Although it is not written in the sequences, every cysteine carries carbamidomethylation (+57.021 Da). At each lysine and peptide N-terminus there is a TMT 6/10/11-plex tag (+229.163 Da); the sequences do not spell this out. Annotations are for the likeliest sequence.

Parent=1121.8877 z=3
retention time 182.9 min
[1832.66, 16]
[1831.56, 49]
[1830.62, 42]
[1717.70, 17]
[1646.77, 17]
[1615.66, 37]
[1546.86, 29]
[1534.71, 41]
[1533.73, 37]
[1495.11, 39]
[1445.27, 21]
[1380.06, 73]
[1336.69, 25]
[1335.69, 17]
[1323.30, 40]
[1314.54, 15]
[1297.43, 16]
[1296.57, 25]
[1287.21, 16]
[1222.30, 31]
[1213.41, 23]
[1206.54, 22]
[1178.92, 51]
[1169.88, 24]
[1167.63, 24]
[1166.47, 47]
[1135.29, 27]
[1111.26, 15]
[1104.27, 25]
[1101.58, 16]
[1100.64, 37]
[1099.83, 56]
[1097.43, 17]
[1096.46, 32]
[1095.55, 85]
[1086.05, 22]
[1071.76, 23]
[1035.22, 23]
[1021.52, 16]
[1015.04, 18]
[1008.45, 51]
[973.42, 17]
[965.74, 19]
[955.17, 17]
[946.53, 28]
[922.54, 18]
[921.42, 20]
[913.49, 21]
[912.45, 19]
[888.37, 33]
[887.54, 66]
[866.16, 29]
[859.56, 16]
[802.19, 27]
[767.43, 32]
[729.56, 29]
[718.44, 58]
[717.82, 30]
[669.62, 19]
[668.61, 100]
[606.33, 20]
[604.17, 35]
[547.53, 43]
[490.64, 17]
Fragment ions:
606.33	y3
921.42	y6
1008.45	y7
1095.55	y8
1166.47	y9
1615.66	y12
1830.62	y14
965.74	y15++
1015.04	y16++
490.64	b6++
547.53	b7++
1206.54	b8
1335.69	b9
717.82	b10++
1533.73	b11
767.43	b11++
955.17	b14++
1035.22	b15++
1099.83	b16++
1178.92	b18++
1222.30	b19++
1323.30	b21++
1380.06	b22++
1495.11	b24++
1213.41	b19-NH3++ or b19-H2O++
1314.54	b21-NH3++ or b21-H2O++
1096.46	y8 isotope
1167.63	y9 isotope
1534.71	b11 isotope
1831.56	y14 isotope
Rank 1: EQELHNLLEVVSQCCEASSSDITEK
Estimated confidence: 99%
Mods: only the fixed ones
Chemical formula: C134[13C]8H233N35[15N]2O52S2
Precursor error: +1.1 ppm
Matched intensity: 53%
Bond coverage: 16 of 24
Source protein: Kinesin-like protein KIF11 (KIF11, P52732)
Species: Homo sapiens

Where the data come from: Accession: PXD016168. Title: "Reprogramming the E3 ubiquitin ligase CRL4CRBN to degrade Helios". Species: Homo sapiens. The sample: run type: fraction series; strain: Jurkat; material: cells; health: T-cell acute lymphoblastic leukemia cell line; time: 4 hours; tmt channels: vehicle (DMSO) x3, ALV1 1 µM, ALV2 1 µM; fraction: 6. The enzyme used for digestion was trypsin. Mass spectrometer: Orbitrap Fusion Lumos. Fragmentation method: CID. Expect fragment mass errors of up to 0.5 m/z.